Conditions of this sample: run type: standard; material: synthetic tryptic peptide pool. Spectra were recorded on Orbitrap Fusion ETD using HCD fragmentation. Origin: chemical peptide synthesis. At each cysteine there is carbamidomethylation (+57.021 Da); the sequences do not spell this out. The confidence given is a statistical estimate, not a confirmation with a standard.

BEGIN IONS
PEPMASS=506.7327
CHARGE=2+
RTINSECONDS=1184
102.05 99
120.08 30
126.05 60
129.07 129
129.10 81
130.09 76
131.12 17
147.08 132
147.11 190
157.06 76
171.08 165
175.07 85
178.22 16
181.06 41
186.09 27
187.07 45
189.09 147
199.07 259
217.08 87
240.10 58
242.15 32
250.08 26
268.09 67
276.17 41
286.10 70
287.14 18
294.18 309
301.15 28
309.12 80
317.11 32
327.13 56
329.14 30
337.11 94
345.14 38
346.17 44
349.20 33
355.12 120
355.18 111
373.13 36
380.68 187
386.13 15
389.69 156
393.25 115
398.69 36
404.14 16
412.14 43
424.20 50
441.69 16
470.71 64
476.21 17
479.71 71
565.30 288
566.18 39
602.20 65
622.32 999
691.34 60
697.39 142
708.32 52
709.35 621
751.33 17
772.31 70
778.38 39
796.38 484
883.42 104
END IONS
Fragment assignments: 102.05 a1; 120.08 imm F; 129.10 y1-H2O; 130.09 y1-NH3; 147.08 internal SS-CO; 147.11 y1; 157.06 internal SS-H2O; 175.07 internal SS; 189.09 a2; 199.07 b2-H2O; 217.08 b2; 276.17 y2-H2O; 286.10 b3-H2O; 294.18 y2; 317.11 internal SGGD; 329.14 internal GGDV; 346.17 y7-H2O²⁺; 355.18 y7²⁺; 373.13 b4-H2O; 389.69 y8-H2O²⁺; 393.25 y3; 398.69 y8²⁺; 565.30 y5; 602.20 b7-H2O; 622.32 y6; 691.34 y7-H2O; 709.35 y7; 778.38 y8-H2O; 796.38 y8; 883.42 y9
Suggested sequence: ESSSGGDVFK
Est. probability: 0.99
PTMs: none; Precursor error: -0.1 ppm; Matched intensity: 72%; Measured neutral mass: 1011.451 Da; Cleavage: one end was not made by the enzyme